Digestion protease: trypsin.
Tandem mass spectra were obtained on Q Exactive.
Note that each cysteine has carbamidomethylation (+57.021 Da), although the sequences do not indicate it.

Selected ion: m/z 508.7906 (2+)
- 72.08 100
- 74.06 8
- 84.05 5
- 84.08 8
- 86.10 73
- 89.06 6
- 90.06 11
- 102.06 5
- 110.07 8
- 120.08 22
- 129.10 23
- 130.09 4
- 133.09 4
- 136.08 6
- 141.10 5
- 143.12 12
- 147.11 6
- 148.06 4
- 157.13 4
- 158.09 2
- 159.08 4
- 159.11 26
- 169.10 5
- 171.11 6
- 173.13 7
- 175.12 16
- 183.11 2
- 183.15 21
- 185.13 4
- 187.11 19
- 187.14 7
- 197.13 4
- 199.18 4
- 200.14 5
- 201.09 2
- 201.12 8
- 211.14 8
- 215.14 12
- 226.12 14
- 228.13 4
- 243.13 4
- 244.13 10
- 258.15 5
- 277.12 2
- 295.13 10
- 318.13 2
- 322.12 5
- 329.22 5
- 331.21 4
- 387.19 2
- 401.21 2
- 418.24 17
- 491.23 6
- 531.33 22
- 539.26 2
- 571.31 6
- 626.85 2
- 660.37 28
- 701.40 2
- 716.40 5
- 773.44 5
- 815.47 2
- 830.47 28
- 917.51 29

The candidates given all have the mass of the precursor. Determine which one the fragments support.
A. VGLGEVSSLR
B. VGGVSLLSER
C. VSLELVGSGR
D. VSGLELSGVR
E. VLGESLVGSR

VSGLELSGVR, candidate D. Series b and y, matched ions: 2 for A, 2 for B, 4 for C, 9 for D and 4 for E.

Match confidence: 99%
Fragment annotation: 72.08 [Imm-V], 84.05 [Imm-E-H2O], 86.10 [Imm-L/I], 102.06 [Imm-E], 143.12 [GL-CO internal], 158.09 [y1-NH3], 159.11 [a2], 169.10 [b2-H2O], 171.11 [GL internal], 173.13 [LS-CO internal], 175.12 [y1], 183.11 [LS-H2O internal], 187.11 [b2], 201.12 [LS internal], 215.14 [LE-CO internal], 226.12 [b3-H2O], 243.13 [LE internal], 244.13 [b3], 258.15 [SGL internal], 331.21 [y3], 387.19 [SGLE internal], 401.21 [y4-NH3], 418.24 [y4], 531.33 [y5], 660.37 [y6], 830.47 [y8], 917.51 [y9]